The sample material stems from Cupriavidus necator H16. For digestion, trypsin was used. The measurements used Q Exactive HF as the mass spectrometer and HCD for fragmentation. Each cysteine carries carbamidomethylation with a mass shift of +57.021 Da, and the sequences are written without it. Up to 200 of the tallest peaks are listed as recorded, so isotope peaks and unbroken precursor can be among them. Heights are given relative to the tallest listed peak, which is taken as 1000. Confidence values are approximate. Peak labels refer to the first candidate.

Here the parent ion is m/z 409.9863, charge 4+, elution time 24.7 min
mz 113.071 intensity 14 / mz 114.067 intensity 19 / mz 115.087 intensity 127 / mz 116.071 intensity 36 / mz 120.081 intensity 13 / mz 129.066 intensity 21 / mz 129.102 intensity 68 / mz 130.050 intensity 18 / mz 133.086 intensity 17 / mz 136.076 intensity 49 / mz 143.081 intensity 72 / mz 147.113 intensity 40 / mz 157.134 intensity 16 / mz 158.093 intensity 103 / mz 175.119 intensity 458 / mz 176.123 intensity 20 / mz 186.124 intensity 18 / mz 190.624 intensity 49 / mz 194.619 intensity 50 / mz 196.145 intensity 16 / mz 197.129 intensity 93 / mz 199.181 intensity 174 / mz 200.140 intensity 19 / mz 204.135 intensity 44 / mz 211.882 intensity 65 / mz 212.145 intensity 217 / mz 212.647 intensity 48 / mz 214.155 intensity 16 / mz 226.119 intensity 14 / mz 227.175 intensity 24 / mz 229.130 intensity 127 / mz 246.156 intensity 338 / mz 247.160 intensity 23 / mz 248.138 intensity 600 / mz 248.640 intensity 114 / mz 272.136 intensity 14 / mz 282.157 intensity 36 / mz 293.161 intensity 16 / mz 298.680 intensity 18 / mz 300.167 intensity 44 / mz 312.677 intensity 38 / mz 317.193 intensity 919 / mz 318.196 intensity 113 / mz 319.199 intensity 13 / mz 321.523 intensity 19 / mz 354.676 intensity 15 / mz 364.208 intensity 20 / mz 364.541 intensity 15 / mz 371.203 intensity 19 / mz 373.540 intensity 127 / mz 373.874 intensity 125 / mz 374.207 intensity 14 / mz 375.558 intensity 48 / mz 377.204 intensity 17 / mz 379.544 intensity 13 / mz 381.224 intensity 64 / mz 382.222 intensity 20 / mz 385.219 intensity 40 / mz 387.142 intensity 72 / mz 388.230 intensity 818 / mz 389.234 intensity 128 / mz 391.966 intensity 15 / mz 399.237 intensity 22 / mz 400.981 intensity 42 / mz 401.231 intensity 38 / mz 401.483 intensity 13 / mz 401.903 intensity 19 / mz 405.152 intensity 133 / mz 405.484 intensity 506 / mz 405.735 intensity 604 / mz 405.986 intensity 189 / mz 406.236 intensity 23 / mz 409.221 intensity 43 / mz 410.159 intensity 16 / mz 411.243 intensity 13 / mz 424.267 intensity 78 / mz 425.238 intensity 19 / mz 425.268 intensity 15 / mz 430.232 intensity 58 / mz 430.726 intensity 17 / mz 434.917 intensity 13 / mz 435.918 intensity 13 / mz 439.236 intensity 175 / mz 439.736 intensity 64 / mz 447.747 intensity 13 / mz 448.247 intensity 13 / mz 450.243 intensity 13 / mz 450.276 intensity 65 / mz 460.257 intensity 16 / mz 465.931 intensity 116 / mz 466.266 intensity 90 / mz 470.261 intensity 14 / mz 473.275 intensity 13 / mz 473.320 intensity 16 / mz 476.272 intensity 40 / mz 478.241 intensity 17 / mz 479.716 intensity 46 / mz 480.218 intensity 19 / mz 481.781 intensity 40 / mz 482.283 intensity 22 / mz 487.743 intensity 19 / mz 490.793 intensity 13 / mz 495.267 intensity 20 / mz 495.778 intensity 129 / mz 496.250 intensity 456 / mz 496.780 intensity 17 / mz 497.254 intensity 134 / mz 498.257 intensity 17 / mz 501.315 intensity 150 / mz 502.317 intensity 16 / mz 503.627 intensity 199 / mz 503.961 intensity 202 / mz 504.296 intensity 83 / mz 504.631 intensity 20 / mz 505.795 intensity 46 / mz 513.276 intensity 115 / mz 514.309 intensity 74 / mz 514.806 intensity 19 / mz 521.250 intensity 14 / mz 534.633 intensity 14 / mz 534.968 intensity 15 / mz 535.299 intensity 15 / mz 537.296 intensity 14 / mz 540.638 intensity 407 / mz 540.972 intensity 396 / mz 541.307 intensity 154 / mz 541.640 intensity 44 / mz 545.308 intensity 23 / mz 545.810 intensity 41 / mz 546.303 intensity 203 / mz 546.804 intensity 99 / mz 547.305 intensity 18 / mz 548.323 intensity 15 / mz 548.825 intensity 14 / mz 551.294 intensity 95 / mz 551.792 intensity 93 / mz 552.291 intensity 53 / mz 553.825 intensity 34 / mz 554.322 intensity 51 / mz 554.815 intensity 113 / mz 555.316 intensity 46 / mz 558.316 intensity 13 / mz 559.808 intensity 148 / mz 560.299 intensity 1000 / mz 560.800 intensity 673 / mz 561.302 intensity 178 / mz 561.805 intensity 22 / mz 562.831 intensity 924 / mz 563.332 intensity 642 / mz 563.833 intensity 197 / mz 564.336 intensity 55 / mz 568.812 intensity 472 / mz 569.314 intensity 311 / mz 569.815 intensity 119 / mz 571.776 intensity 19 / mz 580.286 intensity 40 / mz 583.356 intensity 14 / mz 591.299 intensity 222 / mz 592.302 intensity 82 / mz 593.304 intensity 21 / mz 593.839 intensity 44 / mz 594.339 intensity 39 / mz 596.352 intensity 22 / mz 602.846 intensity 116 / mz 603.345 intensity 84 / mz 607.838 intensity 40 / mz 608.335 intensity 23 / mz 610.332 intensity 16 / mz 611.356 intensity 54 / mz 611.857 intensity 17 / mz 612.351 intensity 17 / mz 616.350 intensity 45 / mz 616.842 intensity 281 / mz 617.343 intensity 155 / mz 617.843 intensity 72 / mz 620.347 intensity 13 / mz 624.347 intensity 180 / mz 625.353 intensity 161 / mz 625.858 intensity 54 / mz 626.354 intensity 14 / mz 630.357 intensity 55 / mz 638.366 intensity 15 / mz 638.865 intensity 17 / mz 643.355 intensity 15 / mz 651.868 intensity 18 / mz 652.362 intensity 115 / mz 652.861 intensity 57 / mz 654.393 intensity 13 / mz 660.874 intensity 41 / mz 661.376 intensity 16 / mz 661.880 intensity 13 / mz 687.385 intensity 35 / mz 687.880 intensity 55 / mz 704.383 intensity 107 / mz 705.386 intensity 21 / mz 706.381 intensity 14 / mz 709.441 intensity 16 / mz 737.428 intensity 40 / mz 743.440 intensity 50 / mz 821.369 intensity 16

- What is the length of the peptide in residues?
  14 residues in total.

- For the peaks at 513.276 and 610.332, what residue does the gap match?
  The spacing of 97.056 matches proline (P), whose residue mass is 97.053.

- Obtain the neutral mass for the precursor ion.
  First m/z − 1.00728, then × 4: 1635.916 Da.

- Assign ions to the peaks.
  175.119  y1 +R
246.156  y2 +A
317.193  y3 +A
388.230  y4 +A
194.619  y4^2+
501.315  y5 +I
630.357  y6 +E
743.440  y7 +I
450.276  y8^2+ +R
514.309  y9^2+ +Q
562.831  y10^2+ +P
375.558  y10^3+
620.347  y11^2+ +D
465.931  y12^3+ +R
503.627  y13^3+ +L
513.276  b4
610.332  b5 +P
447.747  b7^2+ +QR
568.812  b9^2+ +IE
379.544  b9^3+
660.874  b11^2+ +IA
158.093  y1-17
229.130  y2-17
300.167  y3-17
371.203  y4-17
612.351  y6-18
505.795  y9-17^2+
553.825  y10-18^2+
554.322  y10-17^2+
381.224  b3-17
190.624  b3-18^2+
495.267  b4-18
496.250  b4-17
248.138  b4-18^2+
439.236  b7-17^2+
495.778  b8-17^2+
559.808  b9-18^2+
560.299  b9-17^2+
616.350  b10-18^2+
616.842  b10-17^2+
651.868  b11-18^2+
652.362  b11-17^2+
687.385  b12-18^2+
687.880  b12-17^2+
214.155  a2
405.484  precursor-18^4+
405.735  precursor-17^4+
115.087  int AA-28
143.081  int AA
226.119  int PQ
272.136  int RD
382.222  int PQR
385.219  int LRD
399.237  int RIE
624.347  int PQRIE
737.428  int PQRIEI
176.123  y1 isotope
247.160  y2 isotope
248.640  b4-18^2+ isotope
318.196  y3 isotope
319.199  y3 2nd isotope
389.234  y4 isotope
405.986  precursor-17^4+ isotope
406.236  precursor-17^4+ 2nd isotope
439.736  b7-17^2+ isotope
448.247  b7^2+ isotope
466.266  y12^3+ isotope
497.254  b4-17 isotope
498.257  b4-17 2nd isotope
502.317  y5 isotope
503.961  y13^3+ isotope
504.296  y13^3+ 2nd isotope
504.631  y13^3+ 3rd isotope
514.806  y9^2+ isotope
560.800  b9-17^2+ isotope
561.302  b9-17^2+ 2nd isotope
561.805  b9-17^2+ 3rd isotope
563.332  y10^2+ isotope
563.833  y10^2+ 2nd isotope
564.336  y10^2+ 3rd isotope
569.314  b9^2+ isotope
569.815  b9^2+ 2nd isotope
617.343  b10-17^2+ isotope
617.843  b10-17^2+ 2nd isotope
652.861  b11-17^2+ isotope
661.376  b11^2+ isotope
661.880  b11^2+ 2nd isotope

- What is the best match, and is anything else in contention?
  QLRDPQRIEIAAAR
Confidence: 0.99

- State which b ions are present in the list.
  b4, b5, b7, b9 and b11.